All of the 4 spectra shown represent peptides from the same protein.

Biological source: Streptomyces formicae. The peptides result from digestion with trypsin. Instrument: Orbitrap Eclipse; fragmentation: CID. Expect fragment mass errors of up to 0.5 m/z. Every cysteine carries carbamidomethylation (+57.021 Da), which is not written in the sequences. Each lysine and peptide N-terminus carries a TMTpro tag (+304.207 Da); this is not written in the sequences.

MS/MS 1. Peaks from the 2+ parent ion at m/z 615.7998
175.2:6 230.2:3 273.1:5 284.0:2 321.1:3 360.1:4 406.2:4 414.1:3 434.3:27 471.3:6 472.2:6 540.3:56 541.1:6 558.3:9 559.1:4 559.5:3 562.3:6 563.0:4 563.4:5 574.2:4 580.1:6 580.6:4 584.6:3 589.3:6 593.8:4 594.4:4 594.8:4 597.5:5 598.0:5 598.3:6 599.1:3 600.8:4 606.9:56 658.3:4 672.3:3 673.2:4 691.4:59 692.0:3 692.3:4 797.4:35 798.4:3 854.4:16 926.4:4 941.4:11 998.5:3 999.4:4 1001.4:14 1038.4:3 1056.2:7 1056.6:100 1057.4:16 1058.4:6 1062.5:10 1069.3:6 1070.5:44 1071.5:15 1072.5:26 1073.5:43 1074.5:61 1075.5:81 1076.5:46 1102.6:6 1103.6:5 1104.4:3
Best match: EGAEYSDR (confidence 0.99)
Peak identities: b7 (1056.6) | b4 (691.4) | p-H2O++ (606.9) | y4 (540.3) | y7 (797.4) | b1 (434.3) | b5 (854.4) | b7 iso1 (1057.4) | b6 (941.4) | y4 iso1 (541.1) | b3 (562.3) | y1 (175.2) | y2-NH3 (273.1) | a1 (406.2) | y3-NH3 (360.1) | b7-H2O (1038.4) | y7 iso1 (798.4)

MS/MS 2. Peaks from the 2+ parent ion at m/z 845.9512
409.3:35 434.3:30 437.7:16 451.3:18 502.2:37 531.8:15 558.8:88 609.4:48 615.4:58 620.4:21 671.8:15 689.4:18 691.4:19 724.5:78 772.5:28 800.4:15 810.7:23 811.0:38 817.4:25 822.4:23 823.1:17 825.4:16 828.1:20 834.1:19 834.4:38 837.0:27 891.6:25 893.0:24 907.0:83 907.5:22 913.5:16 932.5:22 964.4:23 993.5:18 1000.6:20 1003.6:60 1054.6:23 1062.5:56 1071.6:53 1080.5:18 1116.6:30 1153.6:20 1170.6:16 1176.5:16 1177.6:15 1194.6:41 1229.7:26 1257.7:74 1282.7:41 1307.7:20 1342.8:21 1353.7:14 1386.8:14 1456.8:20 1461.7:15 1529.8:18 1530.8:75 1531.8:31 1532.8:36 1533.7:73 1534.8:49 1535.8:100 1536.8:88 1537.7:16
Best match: ESVASLYVEAYR (confidence 0.99)
Peak identities: y11 (1257.7) | y9 (1071.6) | b9 (1282.7) | y3 (409.3) | b1 (434.3) | p-H2O++ (837.0) | b6 (891.6) | b7 (1054.6) | b3 (620.4) | y8 (1000.6) | b8 (1153.6) | b4 (691.4) | y10 (1170.6) | y7 (913.5) | y6 (800.4) | b10 (1353.7)

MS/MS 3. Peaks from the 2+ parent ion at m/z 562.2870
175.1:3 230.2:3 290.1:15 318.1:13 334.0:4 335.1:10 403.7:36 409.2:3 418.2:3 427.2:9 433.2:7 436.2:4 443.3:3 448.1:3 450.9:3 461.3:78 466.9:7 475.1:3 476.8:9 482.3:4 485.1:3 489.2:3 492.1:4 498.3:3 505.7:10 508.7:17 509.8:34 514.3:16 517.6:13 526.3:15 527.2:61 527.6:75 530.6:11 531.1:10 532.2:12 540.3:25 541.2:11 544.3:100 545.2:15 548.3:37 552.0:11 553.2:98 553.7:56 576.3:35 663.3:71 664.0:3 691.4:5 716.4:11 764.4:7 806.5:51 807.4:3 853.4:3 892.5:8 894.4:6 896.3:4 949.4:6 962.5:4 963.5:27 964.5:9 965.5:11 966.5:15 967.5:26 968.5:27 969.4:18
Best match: QDDTQGR (confidence 0.99)
Peak identities: p-H2O++ (553.2) | y4 (461.3) | b3 (663.3) | b2 (548.3) | y5 (576.3) | b2-NH3 (531.1) | b5 (892.5) | b4 (764.4) | b1 (433.2) | b6 (949.4) | y6 (691.4) | y4-H2O (443.3) | y1 (175.1)

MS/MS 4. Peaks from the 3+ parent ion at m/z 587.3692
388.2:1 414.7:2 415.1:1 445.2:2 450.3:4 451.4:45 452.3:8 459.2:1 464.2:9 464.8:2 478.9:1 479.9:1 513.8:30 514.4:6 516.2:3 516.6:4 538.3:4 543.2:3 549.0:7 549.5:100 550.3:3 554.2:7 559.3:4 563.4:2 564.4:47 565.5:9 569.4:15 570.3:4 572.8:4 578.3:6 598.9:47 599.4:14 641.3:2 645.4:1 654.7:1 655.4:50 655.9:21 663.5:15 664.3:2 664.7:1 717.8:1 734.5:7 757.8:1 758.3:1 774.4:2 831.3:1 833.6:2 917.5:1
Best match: HTADVVVAVIK (confidence 0.99)
Peak identities: b8++ (549.5) | b10++ (655.4) | b9++ (598.9) | y2 (564.4) | y1 (451.4) | b7++ (513.8) | y3 (663.5) | b6++ (464.2) | y2 iso1 (565.5) | y1 iso1 (452.3) | y4 (734.5) | b2 (543.2) | b5++ (414.7) | y5 (833.6) | y3 iso1 (664.3)

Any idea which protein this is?
Putative integral membrane protein (KY5_4295c, A0A291QCX0).

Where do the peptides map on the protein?
ESVASLYVEAYR (19-30), EGAEYSDR (33-40), HTADVVVAVIK (131-141), QDDTQGR (142-148).

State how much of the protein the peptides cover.
21% coverage, from 38 of 177 residues.